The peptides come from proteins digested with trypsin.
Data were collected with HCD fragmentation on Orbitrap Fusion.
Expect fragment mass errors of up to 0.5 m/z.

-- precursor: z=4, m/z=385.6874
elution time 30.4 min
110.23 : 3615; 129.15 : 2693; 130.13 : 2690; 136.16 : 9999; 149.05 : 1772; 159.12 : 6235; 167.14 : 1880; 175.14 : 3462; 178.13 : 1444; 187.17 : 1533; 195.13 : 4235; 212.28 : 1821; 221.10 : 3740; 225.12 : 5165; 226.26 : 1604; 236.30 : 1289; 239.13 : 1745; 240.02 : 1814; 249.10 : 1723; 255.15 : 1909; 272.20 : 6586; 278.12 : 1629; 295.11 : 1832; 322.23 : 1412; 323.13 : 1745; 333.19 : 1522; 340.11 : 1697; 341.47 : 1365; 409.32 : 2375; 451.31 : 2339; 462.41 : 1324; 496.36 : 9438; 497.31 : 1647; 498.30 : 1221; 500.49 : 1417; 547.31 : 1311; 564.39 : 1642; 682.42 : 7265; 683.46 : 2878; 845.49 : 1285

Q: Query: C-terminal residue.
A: The residue is arginine (R).

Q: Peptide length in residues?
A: Residues: 12.

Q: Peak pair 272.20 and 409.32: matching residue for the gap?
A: gap=137.12; residue=histidine (H); residue mass=137.06

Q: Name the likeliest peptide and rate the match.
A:
1) MGHQQLYWSHPR	almost certain, 99%

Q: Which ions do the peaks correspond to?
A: 175.14 (y1) | 272.20 (y2) | 409.32 (y3) | 496.36 (y4) | 682.42 (y5) | 845.49 (y6) | 451.31 (y10^3) | 564.39 (b5-H2O) | 110.23 (imm(H)) | 136.16 (imm(Y)) | 159.12 (imm(W)) | 497.31 (y4 isotope)

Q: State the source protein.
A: Small ribosomal subunit protein uS14 (RPS29, P62273), residues 1 to 12.

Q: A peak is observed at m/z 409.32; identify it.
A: Ion y3 is the peak at m/z 409.32: the last 3 residues (HPR), charge 1+.

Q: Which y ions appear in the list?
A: y1, y2, y3, y4, y5, y6 and y10.